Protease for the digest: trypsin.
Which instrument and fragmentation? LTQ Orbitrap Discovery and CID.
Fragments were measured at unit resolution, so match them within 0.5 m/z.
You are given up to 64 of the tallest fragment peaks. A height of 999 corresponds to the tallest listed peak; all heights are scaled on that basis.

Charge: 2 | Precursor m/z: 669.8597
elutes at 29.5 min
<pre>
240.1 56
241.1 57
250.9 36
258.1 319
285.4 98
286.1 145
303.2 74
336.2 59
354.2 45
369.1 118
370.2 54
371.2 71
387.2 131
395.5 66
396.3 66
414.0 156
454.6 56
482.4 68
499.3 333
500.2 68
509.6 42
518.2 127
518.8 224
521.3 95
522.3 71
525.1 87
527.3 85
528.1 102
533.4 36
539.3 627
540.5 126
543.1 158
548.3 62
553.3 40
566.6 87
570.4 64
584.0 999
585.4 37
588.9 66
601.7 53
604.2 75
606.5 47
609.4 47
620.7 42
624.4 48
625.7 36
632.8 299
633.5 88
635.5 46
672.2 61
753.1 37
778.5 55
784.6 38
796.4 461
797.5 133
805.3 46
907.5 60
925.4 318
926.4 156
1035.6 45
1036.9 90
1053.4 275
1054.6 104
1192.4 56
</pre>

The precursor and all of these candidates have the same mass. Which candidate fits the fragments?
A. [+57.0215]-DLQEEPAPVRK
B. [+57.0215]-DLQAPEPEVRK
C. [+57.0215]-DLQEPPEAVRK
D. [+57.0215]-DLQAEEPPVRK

(A)
How many b and y ions match? 15 for A, 9 for B, 11 for C and 10 for D.

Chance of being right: 85%
Not ruled out: D[+57.0215]LQEEPAPVRK [5%]
Identified fragments (top candidate): 303.2 [y2 +RK] | 499.3 [y4 +PV] | 570.4 [y5 +A] | 796.4 [y7 +EP] | 925.4 [y8 +E] | 1053.4 [y9 +Q] | 527.3 [y9++] | 584.0 [y10++ +L] | 286.1 [b2 +[+57.0215]-DL] | 414.0 [b3 +Q] | 543.1 [b4 +E] | 672.2 [b5 +E] | 1192.4 [b10] | 553.3 [y5-NH3] | 907.5 [y8-H2O] | 1035.6 [y9-H2O] | 518.2 [y9-H2O++] | 525.1 [b4-H2O] | 258.1 [a2] | 500.2 [y4 M+1] | 797.5 [y7 M+1] | 926.4 [y8 M+1] | 1054.6 [y9 M+1]